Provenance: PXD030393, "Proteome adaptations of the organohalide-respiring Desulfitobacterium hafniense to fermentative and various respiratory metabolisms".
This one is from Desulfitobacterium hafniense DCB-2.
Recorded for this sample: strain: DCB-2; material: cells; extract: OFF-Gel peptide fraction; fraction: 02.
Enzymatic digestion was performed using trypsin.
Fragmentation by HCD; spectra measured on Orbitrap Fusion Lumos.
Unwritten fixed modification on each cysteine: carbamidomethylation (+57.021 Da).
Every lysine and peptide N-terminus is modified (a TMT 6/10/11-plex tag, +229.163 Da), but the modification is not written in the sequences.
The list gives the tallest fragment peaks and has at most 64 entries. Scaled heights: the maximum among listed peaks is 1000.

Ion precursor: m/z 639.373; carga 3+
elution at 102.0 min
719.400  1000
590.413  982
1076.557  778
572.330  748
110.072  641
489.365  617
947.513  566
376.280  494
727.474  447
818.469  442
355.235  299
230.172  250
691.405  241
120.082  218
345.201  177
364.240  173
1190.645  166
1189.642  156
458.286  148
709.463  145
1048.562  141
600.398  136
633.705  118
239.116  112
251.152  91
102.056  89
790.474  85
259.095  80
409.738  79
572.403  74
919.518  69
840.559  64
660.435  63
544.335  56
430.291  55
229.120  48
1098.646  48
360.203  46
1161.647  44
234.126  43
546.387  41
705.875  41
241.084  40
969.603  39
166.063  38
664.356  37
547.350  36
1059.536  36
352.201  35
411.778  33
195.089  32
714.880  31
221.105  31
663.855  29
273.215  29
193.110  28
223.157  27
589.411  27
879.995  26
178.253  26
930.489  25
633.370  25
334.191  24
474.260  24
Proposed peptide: DLNFVEEIHTLK (99%)
PTMs: only the fixed ones | Molecular formula: C82[13C]8H144N18[15N]2O25 | Calculated monoisotopic mass: 1915.0821 Da | Cleavages seen: 11 of 11 | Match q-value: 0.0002 | Organism: Desulfitobacterium hafniense | Observed mass: 1915.097 Da | Stretches of unproven order: none
Fragment ions: 376.280 [y1]; 489.365 [y2]; 590.413 [y3]; 727.474 [y4]; 364.240 [y4^2+]; 840.559 [y5]; 969.603 [y6]; 1098.646 [y7]; 345.201 [b1]; 458.286 [b2]; 572.330 [b3]; 719.400 [b4]; 818.469 [b5]; 947.513 [b6]; 1076.557 [b7]; 1189.642 [b8]; 663.855 [b9^2+]; 572.403 [y3-H2O]; 709.463 [y4-H2O]; 355.235 [y4-H2O^2+]; 411.778 [y5-H2O^2+]; 930.489 [b6-NH3]; 1059.536 [b7-NH3]; 430.291 [a2]; 544.335 [a3]; 691.405 [a4]; 790.474 [a5]; 919.518 [a6]; 1048.562 [a7]; 1161.647 [a8]; 633.370 [precursor-H2O^3+]; 633.705 [precursor-NH3^3+]; 221.105 [int. HT-H2O]; 223.157 [int. IH-CO]; 229.120 [int. VE]; 239.116 [int. HT]; 241.084 [int. EE-H2O]; 251.152 [int. IH]; 259.095 [int. EE]; 334.191 [int. IHT-H2O]; 352.201 [int. IHT]; 102.056 [imm. E]; 110.072 [imm. H]; 120.082 [imm. F]; 230.172 [whole tag]; 664.356 [b9^2+ isotope]; 1190.645 [b8 isotope]